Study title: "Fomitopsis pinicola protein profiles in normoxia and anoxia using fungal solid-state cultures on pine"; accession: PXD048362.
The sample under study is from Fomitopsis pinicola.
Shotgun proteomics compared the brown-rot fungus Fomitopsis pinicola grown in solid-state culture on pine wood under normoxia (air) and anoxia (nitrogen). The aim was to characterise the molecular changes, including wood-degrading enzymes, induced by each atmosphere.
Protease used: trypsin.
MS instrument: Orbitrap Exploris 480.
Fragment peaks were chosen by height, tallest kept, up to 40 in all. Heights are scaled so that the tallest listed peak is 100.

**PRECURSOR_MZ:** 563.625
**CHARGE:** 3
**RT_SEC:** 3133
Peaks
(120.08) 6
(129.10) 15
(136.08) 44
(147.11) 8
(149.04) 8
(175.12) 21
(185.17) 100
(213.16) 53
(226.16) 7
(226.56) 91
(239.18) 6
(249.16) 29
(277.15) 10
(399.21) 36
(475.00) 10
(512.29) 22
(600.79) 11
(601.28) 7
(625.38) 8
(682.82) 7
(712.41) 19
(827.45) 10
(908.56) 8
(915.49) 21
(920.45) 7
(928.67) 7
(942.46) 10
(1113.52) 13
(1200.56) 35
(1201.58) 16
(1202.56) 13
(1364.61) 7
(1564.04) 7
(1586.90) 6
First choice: IVLYSGNDDSLISHR (0.99)
Modified residues: none | Formula: C73H117N21O25 | Monoisotopic mass: 1687.8529 Da | Explained intensity: 62% | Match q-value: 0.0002 | Protein match: Carboxypeptidase (FOMPIDRAFT_1047340, S8EDA6)
What each peak is: imm Y 136.08, y1 175.12, a2 185.17, b2 213.16, int. LY-CO 249.16, int. LY 277.15, y3 399.21, y4 512.29, y11++ 600.79, y5 625.38, y6 712.41, y7 827.45, y8 942.46, y10 1113.52, y11 1200.56